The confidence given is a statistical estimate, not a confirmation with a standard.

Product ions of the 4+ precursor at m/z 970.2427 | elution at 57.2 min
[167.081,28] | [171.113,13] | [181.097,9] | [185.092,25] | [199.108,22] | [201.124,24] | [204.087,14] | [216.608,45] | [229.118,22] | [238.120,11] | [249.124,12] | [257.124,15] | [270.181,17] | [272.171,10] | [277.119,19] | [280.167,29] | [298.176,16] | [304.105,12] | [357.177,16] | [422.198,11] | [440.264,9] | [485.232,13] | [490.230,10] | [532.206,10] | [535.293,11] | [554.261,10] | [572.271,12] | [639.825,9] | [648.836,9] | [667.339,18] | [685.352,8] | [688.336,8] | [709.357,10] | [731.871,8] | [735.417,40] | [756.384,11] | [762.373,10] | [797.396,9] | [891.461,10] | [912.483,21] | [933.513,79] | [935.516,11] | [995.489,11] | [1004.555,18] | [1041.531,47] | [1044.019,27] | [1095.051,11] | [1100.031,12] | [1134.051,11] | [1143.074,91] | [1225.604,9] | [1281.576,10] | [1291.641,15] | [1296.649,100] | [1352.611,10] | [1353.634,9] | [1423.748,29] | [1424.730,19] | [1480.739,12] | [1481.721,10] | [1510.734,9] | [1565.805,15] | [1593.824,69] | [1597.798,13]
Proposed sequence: DLQQSIAREPSAPSIPTPTYQSSPAGGHAPTPPTPAPR
Confidence in the match: 0.99
Modified residues: none | Share of listed intensity explained: 75% | Bonds covered: 21 of 37 | Source protein: Programmed cell death 6-interacting protein (PDCD6IP, E1BKM4)
Interpreted peaks:
[167.081,28] [internal-PS-H2O] | [171.113,13] [internal-PT-CO] | [181.097,9] [internal-PT-H2O] | [185.092,25] [internal-PS] | [199.108,22] [internal-PT] | [201.124,24] [a2] | [204.087,14] [unknown] | [216.608,45] [unknown] | [229.118,22] [b2] | [238.120,11] [unknown] | [249.124,12] [unknown] | [257.124,15] [internal-QQ] | [270.181,17] [unknown] | [272.171,10] [y2] | [277.119,19] [unknown] | [280.167,29] [internal-PSI-H2O] | [298.176,16] [internal-PSI] | [304.105,12] [unknown] | [357.177,16] [b3] | [422.198,11] [unknown] | [440.264,9] [y4] | [485.232,13] [b4] | [490.230,10] [internal-PTYQ] | [532.206,10] [unknown] | [535.293,11] [unknown] | [554.261,10] [b5-H2O] | [572.271,12] [b5] | [639.825,9] [b12-H2O(2+)] | [648.836,9] [b12(2+)] | [667.339,18] [b6-H2O] | [685.352,8] [b6] | [688.336,8] [unknown] | [709.357,10] [unknown] | [731.871,8] [b14-H2O(2+)] | [735.417,40] [y7] | [756.384,11] [b7] | [762.373,10] [y23(3+)] | [797.396,9] [unknown] | [891.461,10] [unknown] | [912.483,21] [b8] | [933.513,79] [y9] | [935.516,11] [unknown] | [995.489,11] [y20(2+)] | [1004.555,18] [y10] | [1041.531,47] [b9] | [1044.019,27] [y21(2+)] | [1095.051,11] [unknown] | [1100.031,12] [unknown] | [1134.051,11] [y23-H2O(2+)] | [1143.074,91] [y23(2+)] | [1225.604,9] [b11] | [1281.576,10] [unknown] | [1291.641,15] [y26(2+)] | [1296.649,100] [b12] | [1352.611,10] [unknown] | [1353.634,9] [unknown] | [1423.748,29] [y15] | [1424.730,19] [unknown] | [1480.739,12] [b14] | [1481.721,10] [unknown] | [1510.734,9] [unknown] | [1565.805,15] [unknown] | [1593.824,69] [b15] | [1597.798,13] [y17]

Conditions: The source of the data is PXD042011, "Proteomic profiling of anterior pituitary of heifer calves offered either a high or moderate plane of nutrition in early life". The sample analysed here came from Bos taurus. Experimental condition: material: anterior pituitary; time: 21 weeks of age. enzyme=trypsin. The spectra come from Q Exactive HF, and fragmentation was by HCD.